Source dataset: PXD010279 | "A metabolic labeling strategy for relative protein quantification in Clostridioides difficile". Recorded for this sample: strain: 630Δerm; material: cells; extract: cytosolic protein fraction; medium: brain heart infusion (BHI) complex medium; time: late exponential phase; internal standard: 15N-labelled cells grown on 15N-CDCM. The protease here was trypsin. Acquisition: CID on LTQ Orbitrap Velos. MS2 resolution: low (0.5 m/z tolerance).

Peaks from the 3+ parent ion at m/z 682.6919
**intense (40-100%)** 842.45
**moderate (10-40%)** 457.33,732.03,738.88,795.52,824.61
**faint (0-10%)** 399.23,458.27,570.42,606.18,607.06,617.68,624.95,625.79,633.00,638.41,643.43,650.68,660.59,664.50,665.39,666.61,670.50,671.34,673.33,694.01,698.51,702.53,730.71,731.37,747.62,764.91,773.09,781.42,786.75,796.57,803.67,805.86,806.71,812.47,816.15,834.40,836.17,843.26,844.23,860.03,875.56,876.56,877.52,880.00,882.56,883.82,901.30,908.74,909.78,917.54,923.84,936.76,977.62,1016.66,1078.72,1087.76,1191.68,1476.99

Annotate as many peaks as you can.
[(399.23, "b3"), (457.33, "y4"), (458.27, "y4 isotope"), (570.42, "y5"), (643.43, "b5"), (698.51, "y6"), (702.53, "y12^2+"), (738.88, "b12^2+"), (795.52, "b13^2+"), (812.47, "y7"), (824.61, "y14^2+"), (917.54, "y15^2+"), (1016.66, "b8")]

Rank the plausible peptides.
VLWPFPFEAFNQIPNAR
Posterior probability: 99%

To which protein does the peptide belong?
Ferredoxin/flavodoxin oxidoreductase,alpha subunit (CD630_01160, Q18CK8), residues 283 to 299.

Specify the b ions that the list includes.
b3, b5, b8, b12 and b13.

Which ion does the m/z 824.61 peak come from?
It is y14^2+ at m/z 824.61: the last 14 residues (PFPFEAFNQIPNAR), charge 2+.